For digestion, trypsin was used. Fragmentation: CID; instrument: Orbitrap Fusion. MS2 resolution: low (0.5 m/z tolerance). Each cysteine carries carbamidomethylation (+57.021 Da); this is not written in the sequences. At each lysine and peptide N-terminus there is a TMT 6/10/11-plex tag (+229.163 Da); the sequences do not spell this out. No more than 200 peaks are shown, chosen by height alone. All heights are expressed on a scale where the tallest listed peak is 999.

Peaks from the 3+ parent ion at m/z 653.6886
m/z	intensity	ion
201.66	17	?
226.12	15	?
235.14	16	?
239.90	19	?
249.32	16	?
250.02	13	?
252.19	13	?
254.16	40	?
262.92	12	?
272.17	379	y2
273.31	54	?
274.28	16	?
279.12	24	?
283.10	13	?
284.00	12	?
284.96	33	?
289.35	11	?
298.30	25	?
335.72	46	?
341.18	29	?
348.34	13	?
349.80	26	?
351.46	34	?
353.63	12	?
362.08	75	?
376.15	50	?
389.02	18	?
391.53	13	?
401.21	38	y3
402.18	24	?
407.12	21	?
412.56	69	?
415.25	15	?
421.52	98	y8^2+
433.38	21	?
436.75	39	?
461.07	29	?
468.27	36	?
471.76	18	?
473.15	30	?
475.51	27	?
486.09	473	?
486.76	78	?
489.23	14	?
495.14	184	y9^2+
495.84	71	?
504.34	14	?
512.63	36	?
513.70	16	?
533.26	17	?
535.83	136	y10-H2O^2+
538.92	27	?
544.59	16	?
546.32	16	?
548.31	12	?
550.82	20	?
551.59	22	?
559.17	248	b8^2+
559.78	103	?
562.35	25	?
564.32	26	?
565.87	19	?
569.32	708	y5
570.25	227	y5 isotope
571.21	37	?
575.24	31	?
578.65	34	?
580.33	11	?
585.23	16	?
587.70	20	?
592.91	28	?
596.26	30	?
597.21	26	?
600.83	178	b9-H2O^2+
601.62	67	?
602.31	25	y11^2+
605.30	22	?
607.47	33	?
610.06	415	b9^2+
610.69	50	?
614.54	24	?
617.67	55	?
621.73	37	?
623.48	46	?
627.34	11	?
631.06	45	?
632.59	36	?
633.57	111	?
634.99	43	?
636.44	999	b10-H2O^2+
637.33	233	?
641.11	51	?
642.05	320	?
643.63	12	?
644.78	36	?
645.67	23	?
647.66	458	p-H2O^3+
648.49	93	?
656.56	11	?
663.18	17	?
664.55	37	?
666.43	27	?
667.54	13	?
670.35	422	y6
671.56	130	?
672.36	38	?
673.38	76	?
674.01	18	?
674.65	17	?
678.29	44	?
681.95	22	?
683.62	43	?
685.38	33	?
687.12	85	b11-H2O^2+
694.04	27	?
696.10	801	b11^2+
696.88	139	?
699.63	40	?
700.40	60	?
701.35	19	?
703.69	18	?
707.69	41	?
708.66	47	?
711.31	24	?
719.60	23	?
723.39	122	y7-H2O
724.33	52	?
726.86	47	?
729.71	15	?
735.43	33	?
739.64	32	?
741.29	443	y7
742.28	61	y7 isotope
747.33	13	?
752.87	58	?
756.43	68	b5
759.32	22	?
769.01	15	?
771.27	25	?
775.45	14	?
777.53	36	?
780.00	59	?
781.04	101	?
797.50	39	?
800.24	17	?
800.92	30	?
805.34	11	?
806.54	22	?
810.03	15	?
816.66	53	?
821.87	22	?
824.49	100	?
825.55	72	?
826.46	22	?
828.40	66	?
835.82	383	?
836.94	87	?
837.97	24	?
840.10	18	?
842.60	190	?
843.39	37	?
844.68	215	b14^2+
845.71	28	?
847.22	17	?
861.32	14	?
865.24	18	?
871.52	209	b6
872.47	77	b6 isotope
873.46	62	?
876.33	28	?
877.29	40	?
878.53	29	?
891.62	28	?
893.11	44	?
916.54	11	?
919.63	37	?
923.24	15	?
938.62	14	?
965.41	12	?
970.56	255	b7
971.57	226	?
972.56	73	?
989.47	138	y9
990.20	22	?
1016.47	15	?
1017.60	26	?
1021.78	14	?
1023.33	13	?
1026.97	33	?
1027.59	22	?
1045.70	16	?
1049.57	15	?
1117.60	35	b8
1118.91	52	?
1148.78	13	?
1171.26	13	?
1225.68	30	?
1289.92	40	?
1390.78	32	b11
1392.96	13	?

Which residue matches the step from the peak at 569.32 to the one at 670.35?
Gap of 101.03 observed, consistent with residue mass 101.05 for threonine (T).

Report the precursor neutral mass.
That works out to 1958.044 Da: (m/z − 1.00728) × 3.

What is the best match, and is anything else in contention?
LAWVGDVFTATPAEPR
Posterior probability: 99%